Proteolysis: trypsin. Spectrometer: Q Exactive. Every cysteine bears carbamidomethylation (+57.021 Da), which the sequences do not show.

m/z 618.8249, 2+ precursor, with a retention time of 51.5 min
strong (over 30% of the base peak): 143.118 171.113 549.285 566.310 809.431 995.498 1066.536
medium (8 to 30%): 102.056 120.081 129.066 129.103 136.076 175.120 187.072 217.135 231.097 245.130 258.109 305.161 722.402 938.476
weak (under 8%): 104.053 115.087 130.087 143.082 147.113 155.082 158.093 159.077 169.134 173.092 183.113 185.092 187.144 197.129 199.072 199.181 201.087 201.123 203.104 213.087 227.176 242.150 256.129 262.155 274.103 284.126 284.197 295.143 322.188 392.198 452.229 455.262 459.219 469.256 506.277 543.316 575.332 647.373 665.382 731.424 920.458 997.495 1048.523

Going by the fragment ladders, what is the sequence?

The precursor has m/z 618.8249 and charge 2+, which gives a neutral mass of 1235.635 Da.

y ions in order from the C-terminus, measured from water plus a proton (19.018):
y1 175.120: +156.102 = R
y2 322.188: +147.068 = F
y3 469.256: +147.068 = F
y4 566.310: +97.054 = P
y5 665.382: +99.072 = V
y6 722.402: +57.020 = G
y7 809.431: +87.029 = S
y8 938.476: +129.045 = E
y9 995.498: +57.022 = G
y10 1066.536: +71.038 = A
The gap from the last y ion to the whole peptide (MH+) is 170.11, which corresponds to a gap, perhaps A + V, or G + L/I

Here is the b series, read from the N-terminus and starting from a proton (1.007):
b2 171.113: +170.106 = a gap, perhaps A + V, or G + L/I
b3 242.150: +71.037 = A

So far the sequence reads <170.106>AGESGVPFFR, with masses in place of the unread parts.

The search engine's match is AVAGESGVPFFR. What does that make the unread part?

AV weighs 170.106, for the gap of 170.106.
Whole peptide: calculated 1235.630 Da, measured 1235.635.

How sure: secure, 99%
Labelled peaks: 175.120 = y1, 322.188 = y2, 469.256 = y3, 566.310 = y4, 665.382 = y5, 722.402 = y6, 809.431 = y7, 938.476 = y8, 995.498 = y9, 1066.536 = y10, 171.113 = b2, 242.150 = b3, 158.093 = y1-NH3, 305.161 = y2-NH3, 452.229 = y3-NH3, 549.285 = y4-NH3, 920.458 = y8-H2O, 1048.523 = y10-H2O, 143.118 = a2, 129.066 = int. AG, 159.077 = int. GE-CO, 169.134 = int. VP-CO, 187.072 = int. GE, 197.129 = int. VP, 217.135 = int. PF-CO, 245.130 = int. PF, 258.109 = int. AGE, 274.103 = int. GES, 295.143 = int. FF, 392.198 = int. PFF, 102.056 = E immonium, 120.081 = F immonium